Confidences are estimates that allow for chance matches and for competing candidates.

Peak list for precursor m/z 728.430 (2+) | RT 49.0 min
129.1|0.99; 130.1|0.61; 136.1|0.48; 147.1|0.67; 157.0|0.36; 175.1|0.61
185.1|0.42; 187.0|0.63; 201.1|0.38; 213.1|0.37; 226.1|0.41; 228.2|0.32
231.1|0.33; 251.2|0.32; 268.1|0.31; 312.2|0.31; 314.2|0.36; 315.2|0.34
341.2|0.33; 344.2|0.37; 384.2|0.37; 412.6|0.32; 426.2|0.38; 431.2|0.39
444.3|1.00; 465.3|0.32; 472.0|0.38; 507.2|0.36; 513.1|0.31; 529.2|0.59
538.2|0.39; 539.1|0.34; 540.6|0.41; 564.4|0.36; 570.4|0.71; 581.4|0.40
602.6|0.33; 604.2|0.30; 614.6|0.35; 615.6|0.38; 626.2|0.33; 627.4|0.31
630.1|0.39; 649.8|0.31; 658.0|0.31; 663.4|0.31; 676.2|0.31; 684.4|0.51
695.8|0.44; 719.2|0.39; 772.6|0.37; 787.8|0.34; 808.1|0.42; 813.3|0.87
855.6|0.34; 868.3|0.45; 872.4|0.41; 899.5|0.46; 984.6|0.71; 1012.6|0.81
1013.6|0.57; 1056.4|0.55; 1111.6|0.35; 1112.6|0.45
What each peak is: y1 +K = 147.1, y4 +PSL = 444.3, b2 +RA = 228.2, b5 +STL = 529.2, b9 = 899.5, b10 +L = 1012.6, a1 or y1-H2O = 129.1, precursor-H2O²⁺ = 719.2, b10 iso1 = 1013.6
Proposed peptide: RASTLPATTLPSLK 99%
Modifications: none
Formula: C64H114N18O20
Calculated monoisotopic mass: 1454.8457 Da
Matched intensity: 21%
Cleavages seen: 5 of 13
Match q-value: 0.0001
Protein match: Nascent polypeptide-associated complex subunit alpha, muscle-specific form (Naca, P70670)
Residues: 1725-1738
Organism: Mus musculus
Measured neutral mass: 1454.845 Da
Residues whose order the peaks leave open: R1-A2, S3-L5, P6-T9, P11-L13

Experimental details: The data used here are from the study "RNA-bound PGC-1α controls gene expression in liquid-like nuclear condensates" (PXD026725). Species of origin: Mus musculus. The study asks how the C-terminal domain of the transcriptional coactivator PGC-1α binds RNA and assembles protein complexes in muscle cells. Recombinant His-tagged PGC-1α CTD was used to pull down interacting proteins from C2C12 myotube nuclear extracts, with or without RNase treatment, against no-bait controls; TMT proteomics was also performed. Cleavage enzyme: trypsin. Fragment tolerance: 0.5 m/z.